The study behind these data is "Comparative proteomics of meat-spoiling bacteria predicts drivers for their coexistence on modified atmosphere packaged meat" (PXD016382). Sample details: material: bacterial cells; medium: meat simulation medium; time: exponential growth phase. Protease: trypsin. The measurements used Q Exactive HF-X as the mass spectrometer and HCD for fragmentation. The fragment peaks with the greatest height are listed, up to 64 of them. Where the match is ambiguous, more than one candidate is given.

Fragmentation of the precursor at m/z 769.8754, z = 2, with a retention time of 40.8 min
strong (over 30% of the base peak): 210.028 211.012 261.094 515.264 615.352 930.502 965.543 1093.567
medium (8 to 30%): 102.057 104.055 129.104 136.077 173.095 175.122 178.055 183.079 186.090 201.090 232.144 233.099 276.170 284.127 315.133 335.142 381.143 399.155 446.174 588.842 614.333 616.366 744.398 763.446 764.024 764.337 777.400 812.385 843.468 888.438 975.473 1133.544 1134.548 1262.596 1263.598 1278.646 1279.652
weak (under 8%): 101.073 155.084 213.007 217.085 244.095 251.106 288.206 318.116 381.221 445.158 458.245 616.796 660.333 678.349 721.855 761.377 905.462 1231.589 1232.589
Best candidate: MEGQYSVEPIETR
Conf.: firm, 99%
Formula: C65H103N17O24S
Calculated monoisotopic mass: 1537.7083 Da
Bond coverage: 9 of 12
Source protein: Formamidopyrimidine-DNA glycosylase (mutM, A0AB35FYA2)
Residues: 76-88
Taxon: Leuconostoc gelidum
Precursor neutral mass: 1537.736 Da
Order not fixed by the main ion series: M1-E2, P9-E11
Annotated peaks: 175.12 is y1; 276.17 is y2; 615.35 is y5; 744.40 is y6; 843.47 is y7; 930.50 is y8; 1093.57 is y9; 1278.65 is y11; 261.09 is b2; 318.12 is b3; 446.17 is b4; 233.10 is a2; 315.13 is int EGQ; 101.07 is imm. Q; 102.06 is imm. E; 104.06 is imm. M; 136.08 is imm. Y; 1279.65 is y11 isotope